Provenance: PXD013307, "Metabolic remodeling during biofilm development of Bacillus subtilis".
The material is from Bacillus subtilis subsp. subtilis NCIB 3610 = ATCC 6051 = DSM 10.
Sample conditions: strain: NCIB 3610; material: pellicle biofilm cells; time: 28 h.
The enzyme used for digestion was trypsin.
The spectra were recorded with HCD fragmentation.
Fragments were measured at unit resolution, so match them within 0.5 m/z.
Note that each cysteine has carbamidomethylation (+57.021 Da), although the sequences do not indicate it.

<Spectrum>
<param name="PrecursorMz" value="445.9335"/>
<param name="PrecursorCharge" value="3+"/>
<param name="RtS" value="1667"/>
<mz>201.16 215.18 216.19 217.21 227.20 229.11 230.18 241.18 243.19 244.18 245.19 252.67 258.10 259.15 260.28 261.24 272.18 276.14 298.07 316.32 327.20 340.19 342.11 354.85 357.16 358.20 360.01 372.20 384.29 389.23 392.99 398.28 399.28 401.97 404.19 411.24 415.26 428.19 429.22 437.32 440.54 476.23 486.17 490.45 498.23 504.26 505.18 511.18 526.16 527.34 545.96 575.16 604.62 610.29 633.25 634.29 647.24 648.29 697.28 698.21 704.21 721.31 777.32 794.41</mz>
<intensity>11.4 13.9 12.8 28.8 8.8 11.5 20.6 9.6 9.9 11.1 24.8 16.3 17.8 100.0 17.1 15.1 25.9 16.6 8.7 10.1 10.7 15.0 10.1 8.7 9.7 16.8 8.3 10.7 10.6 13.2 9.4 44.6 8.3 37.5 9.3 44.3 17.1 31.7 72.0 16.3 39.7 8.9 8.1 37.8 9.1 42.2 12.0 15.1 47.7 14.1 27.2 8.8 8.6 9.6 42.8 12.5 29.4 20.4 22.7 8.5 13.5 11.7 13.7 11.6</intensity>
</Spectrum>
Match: RGLAQISVLHNK (prob. 99%)
Mods: none; Molecular formula: C58H102N20O16; Calculated monoisotopic mass: 1334.7783 Da; Explained intensity: 14%; Backbone bonds with an ion: 5 of 11; Source protein: Putative tyrosine-protein kinase YveL (yveL, P71051); Precursor neutral mass: 1334.779 Da; Order not fixed by the main ion series: R1-L3, A4-Q5, L9-K12
Fragment annotation: 511.18 y(4), 610.29 y(5), 697.28 y(6), 327.20 b(3), 526.16 b(5), 398.28 y(3) or b(4), 527.34 b(5) iso1, 698.21 y(6) iso1